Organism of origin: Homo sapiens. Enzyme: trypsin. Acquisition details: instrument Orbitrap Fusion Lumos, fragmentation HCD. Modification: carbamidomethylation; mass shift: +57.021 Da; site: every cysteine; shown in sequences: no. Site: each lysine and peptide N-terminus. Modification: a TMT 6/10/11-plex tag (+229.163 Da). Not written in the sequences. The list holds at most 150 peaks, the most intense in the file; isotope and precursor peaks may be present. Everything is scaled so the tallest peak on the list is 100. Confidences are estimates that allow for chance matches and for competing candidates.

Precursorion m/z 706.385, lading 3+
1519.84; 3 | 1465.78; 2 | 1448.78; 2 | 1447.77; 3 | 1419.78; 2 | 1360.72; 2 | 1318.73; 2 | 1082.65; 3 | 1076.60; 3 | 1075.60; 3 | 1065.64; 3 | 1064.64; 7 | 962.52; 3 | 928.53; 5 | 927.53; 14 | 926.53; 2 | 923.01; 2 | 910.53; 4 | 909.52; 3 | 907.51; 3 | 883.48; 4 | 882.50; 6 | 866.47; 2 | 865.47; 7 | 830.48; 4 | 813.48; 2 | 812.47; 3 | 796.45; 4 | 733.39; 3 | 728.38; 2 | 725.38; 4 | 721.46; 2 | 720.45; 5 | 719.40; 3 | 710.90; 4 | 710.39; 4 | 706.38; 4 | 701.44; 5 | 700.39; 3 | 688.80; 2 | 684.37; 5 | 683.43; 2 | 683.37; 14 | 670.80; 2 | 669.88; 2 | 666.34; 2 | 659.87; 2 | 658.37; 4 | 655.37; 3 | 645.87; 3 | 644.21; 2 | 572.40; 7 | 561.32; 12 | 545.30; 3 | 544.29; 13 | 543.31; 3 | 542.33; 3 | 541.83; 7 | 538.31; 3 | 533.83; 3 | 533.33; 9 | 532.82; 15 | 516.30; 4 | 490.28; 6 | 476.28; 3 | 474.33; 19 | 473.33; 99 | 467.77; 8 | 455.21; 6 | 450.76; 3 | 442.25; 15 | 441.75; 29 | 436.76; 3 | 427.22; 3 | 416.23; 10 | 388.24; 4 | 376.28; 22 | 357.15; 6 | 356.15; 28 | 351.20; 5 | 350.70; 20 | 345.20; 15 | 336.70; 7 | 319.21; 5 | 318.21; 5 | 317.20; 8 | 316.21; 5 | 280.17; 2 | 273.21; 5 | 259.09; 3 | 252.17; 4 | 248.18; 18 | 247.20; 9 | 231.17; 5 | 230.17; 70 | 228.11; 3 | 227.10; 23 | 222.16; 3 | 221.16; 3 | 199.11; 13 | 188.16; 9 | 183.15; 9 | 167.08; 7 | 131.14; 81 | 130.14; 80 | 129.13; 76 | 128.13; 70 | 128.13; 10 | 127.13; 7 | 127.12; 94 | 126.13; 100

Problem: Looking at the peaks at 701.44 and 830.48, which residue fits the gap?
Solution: Here the gap is 129.04, a match for glutamate (E) with its residue mass of 129.04.

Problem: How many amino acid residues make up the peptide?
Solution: Residue count: 14.

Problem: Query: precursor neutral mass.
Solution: (m/z − 1.00728) × 3 = 2116.133 Da.

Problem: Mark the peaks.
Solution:
126.13  tag reporter
127.12  tag reporter
127.13  tag reporter
128.13  tag reporter
128.13  tag reporter
129.13  tag reporter
130.14  tag reporter
131.14  tag reporter
199.11  internal PE-28
227.10  internal PE
228.11  internal PE 13C
230.17  tag ion
231.17  tag ion 13C
259.09  internal EE
317.20  a1
345.20  b1
350.70  b4(2+)
351.20  b4(2+) 13C
356.15  internal PEE
357.15  internal PEE 13C
376.28  y1
388.24  a2
416.23  b2
441.75  b6-98(2+)
442.25  b6-98(2+) 13C
455.21  internal PEEV
473.33  y2
474.33  y2 13C
490.28  b7-98(2+)
516.30  a3
544.29  b3
545.30  b3 13C
572.40  y3
659.87  b10-98(2+)
683.37  b4-17
683.43  y4-18
684.37  b4-17 13C
700.39  b4
701.44  y4
706.38  parent(3+)
796.45  b5-17
812.47  y5-18
813.48  y5-18 13C
830.48  y5
882.50  b6-98
909.52  y6-18
927.53  y6
928.53  y6 13C
1318.73  b10-98
1447.77  b11-98
1448.78  b11-98 13C

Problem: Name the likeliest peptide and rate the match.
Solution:
  DAQRLS[+79.9663]PIPEEVPK, probability 0.99

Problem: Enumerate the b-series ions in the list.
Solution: b1, b2, b3 and b4.